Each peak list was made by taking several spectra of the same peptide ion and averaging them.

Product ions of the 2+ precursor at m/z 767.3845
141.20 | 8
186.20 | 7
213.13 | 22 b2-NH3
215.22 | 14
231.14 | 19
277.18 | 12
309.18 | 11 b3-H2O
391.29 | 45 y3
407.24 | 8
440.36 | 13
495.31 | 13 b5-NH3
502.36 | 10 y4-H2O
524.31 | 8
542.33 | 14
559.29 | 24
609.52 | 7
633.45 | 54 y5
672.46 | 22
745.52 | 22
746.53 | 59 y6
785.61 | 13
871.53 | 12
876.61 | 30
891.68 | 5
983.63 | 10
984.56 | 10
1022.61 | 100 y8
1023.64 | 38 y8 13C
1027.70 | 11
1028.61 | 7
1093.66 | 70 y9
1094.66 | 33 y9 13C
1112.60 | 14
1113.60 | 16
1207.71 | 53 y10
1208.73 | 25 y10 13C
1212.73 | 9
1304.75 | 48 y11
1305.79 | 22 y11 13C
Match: NDPNAFEILELMK (high, 99%)
Mods: none; Calculated mass: 1532.7545 Da; Backbone bonds with an ion: 7 of 12; Residues the ladder does not order: N1-D2, F6-E7, L9-E10, L11-K13

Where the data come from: Species of origin: Zea mays. Ions fragmented via HCD. The fragment scans are low resolution (about ±0.5 m/z).